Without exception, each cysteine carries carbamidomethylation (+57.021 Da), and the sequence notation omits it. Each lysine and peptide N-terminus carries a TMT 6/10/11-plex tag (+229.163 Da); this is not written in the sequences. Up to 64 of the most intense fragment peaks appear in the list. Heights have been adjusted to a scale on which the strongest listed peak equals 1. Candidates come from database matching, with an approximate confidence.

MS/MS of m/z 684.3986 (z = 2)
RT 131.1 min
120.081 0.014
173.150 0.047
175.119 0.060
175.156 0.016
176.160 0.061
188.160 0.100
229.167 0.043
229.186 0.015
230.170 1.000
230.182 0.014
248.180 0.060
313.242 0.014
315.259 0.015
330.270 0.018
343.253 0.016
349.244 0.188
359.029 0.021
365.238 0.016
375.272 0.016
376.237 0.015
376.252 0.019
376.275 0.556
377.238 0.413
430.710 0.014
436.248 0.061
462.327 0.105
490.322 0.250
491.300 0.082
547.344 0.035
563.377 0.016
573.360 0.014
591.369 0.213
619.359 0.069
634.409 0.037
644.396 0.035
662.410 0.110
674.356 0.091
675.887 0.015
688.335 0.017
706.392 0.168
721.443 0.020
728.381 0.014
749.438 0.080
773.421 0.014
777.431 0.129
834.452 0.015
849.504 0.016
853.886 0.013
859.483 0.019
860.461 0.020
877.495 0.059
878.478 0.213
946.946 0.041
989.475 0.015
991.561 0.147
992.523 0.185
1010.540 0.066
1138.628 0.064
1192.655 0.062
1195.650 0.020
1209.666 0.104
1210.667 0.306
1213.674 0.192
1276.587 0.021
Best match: FLTASQDK, probability 0.99
Elemental formula: C56[13C]8H104N12[15N]2O18 | Monoisotopic mass: 1366.7862 Da | Explained intensity: 70% | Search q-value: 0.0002 | Protein match: Mixed lineage kinase domain-like protein (MLKL, Q8NB16) | Position in protein: 88-95 | Species: Homo sapiens | Neutral mass: 1366.783 Da | Residues whose order the peaks leave open: none
Annotation: 376.275 [y1], 491.300 [y2], 619.359 [y3], 706.392 [y4], 777.431 [y5], 878.478 [y6], 991.561 [y7], 377.238 [b1], 490.322 [b2], 591.369 [b3], 662.410 [b4], 749.438 [b5], 877.495 [b6], 992.523 [b7], 573.360 [b3-H2O], 644.396 [b4-H2O], 859.483 [b6-H2O], 349.244 [a1], 462.327 [a2], 563.377 [a3], 634.409 [a4], 721.443 [a5], 849.504 [a6], 675.887 [precursor-NH3(2+)], 120.081 [imm. F], 230.170 [cleaved tag]

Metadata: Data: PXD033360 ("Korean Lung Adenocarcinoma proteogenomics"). Sample source (organism): Homo sapiens. The sample: material: lung tissue; clinical group: never-smoker lung adenocarcinoma without EGFR or ALK alteration; extract: tryptic peptides, high-pH reversed-phase fraction, global proteome; fraction: 17. The peptides result from digestion with trypsin. Spectra were recorded on Q Exactive using HCD fragmentation.